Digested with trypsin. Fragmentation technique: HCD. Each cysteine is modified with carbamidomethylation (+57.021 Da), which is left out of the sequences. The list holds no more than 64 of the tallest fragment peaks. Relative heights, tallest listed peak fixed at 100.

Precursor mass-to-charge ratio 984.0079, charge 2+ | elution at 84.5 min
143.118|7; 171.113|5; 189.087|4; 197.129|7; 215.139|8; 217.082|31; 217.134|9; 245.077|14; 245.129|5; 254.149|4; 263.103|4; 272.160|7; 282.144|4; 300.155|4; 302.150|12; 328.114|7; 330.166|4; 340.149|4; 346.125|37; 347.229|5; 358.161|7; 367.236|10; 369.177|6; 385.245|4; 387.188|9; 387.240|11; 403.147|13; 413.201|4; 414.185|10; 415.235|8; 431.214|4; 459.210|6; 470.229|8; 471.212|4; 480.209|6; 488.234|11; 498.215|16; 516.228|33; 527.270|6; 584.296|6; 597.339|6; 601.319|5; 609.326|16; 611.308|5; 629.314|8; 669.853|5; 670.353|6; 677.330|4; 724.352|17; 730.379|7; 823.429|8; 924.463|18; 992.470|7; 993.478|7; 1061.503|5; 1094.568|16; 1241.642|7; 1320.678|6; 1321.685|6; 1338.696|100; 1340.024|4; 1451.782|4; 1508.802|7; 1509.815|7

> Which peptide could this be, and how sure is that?
TDEIGIPFGITVDFDSLK
Match confidence: 99%

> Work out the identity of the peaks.
y_3 +SLK = 347.229, y_5 +FD = 609.326, y_6 +D = 724.352, y_7 +V = 823.429, y_8 +T = 924.463, y_10 +GI = 1094.568, y_11 +F = 1241.642, y_12 +P = 1338.696, y_12^2+ = 669.853, y_13 +I = 1451.782, y_14 +G = 1508.802, b_2 +TD = 217.082, b_3 +E = 346.125, b_4 +I = 459.210, b_5 +G = 516.228, b_6 +I = 629.314, y_12-H2O = 1320.678, b_3-H2O = 328.114, b_5-H2O = 498.215, b_6-H2O = 611.308, a_2 = 189.087, a_4 = 431.214, a_5 = 488.234, a_6 = 601.319, IG-CO internal = 143.118, IG internal = 171.113, IT-H2O internal = 197.129, IT internal = 215.139, PF-CO internal = 217.134, DE internal = 245.077, PF internal = 245.129, GIT-H2O internal = 254.149, DF internal = 263.103, GIT internal = 272.160, EIG-H2O internal = 282.144, EIG internal = 300.155, PFG internal = 302.150, DEI-H2O internal = 340.149, DEI internal = 358.161, GIPF internal = 415.235, y_12^2+ isotope = 670.353, y_12-H2O isotope = 1321.685, y_14 isotope = 1509.815

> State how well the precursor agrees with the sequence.
The calculated m/z is 984.0040, so the error is +3.9 ppm.

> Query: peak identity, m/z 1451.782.
Peak m/z 1451.782 -> y_13: the last 13 residues (IPFGITVDFDSLK), charge 1+.